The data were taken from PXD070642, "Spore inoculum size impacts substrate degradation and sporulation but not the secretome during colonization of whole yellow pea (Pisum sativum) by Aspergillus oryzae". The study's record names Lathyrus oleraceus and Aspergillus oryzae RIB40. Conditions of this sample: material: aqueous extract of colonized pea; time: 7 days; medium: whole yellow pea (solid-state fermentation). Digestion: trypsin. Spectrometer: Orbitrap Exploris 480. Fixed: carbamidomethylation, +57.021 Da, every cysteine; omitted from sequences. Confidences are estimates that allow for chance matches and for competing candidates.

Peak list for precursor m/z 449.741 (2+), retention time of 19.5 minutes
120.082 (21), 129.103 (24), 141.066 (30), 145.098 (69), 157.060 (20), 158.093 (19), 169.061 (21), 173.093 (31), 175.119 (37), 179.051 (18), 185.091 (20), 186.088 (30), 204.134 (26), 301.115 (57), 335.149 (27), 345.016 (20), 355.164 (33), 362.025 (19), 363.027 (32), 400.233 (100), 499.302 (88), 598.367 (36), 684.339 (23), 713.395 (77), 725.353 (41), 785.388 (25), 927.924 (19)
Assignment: ANDVVPQR
Reliability: 99%
Elemental formula: C37H63N13O13 | Share of listed intensity explained: 48% | Protein: DNA, SC011 (AO090011000302, Q2U0U4) | Location: 51-58 | Precursor neutral mass: 897.467 Da
Peak labels:
120.082 21 unknown
129.103 24 unknown
141.066 30 unknown
145.098 69 unknown
157.060 20 unknown
158.093 19 a(2)+
169.061 21 b(2)-NH3+
173.093 31 unknown
175.119 37 y(1)+
179.051 18 unknown
185.091 20 unknown
186.088 30 b(2)+
204.134 26 unknown
301.115 57 b(3)+
335.149 27 unknown
345.016 20 unknown
355.164 33 unknown
362.025 19 unknown
363.027 32 unknown
400.233 100 y(3)+
499.302 88 y(4)+
598.367 36 y(5)+
684.339 23 unknown
713.395 77 y(6)+
725.353 41 unknown
785.388 25 unknown
927.924 19 unknown